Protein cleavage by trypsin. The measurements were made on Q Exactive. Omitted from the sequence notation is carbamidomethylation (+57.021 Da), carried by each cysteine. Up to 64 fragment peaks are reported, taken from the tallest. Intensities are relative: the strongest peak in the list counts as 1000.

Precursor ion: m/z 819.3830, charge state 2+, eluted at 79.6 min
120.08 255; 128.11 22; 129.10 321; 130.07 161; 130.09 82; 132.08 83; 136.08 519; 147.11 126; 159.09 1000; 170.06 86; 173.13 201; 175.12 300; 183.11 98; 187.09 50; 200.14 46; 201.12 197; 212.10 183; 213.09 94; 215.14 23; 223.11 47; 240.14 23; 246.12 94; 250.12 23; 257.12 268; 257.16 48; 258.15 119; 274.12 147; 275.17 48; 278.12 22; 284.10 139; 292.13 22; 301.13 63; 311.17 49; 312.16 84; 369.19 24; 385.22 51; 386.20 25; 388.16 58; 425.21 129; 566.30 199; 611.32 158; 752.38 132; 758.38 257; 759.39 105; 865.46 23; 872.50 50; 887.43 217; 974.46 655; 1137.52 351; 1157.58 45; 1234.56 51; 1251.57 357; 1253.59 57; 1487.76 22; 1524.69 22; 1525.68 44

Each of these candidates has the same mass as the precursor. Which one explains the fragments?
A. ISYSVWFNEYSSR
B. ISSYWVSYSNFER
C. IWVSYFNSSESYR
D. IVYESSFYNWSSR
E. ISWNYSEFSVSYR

Answer: E

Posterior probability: 99%
Fragment annotation: y1 at 175.12; y3 at 425.21; y5 at 611.32; y6 at 758.38; y7 at 887.43; y8 at 974.46; y9 at 1137.52; y10 at 1251.57; y12 at 1524.69; b2 at 201.12; b2-H2O at 183.11; a2 at 173.13; int. SW-CO at 246.12; int. NY-CO at 250.12; int. SW at 274.12; int. NY at 278.12; int. WN at 301.13; int. SWN at 388.16; imm F at 120.08; imm Y at 136.08; imm W at 159.09